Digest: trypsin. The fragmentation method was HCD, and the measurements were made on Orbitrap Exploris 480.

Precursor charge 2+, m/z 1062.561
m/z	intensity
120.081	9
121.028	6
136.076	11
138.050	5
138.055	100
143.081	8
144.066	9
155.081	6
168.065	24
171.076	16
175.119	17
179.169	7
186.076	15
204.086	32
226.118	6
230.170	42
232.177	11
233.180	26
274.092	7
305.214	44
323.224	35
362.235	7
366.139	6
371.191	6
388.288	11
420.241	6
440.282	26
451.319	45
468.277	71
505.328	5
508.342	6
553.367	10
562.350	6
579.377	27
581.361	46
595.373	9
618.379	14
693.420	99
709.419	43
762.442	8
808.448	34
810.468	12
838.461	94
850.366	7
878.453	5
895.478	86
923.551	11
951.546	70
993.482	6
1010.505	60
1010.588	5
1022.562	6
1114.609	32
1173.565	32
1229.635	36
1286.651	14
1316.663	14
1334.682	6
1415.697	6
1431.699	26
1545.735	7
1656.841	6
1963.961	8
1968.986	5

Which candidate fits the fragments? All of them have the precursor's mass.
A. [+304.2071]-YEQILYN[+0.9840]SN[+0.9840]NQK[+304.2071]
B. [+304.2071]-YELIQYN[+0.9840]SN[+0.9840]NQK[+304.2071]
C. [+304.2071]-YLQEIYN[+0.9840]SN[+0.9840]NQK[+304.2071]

C
Ion matches (b and y): 17 for A, 15 for B and 20 for C.

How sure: 99%
Ions assigned: immonium Y at 136.076, cleaved tag at 305.214, LQE internal at 371.191, a1+ at 440.282, y1+ at 451.319, b1+ at 468.277, a2+ at 553.367, y2-NH3+ at 562.350, y2+ at 579.377, b2+ at 581.361, y3+ at 693.420, b3+ at 709.419, y4+ at 808.448, a4+ at 810.468, b4+ at 838.461, y5-NH3+ at 878.453, y5+ at 895.478, a5+ at 923.551, b5+ at 951.546, y6-NH3+ at 993.482, y6+ at 1010.505, b6+ at 1114.609, y7+ at 1173.565, b7+ at 1229.635, y8+ at 1286.651, b8+ at 1316.663, y9+ at 1415.697, b9+ at 1431.699, b10+ at 1545.735, y11+ at 1656.841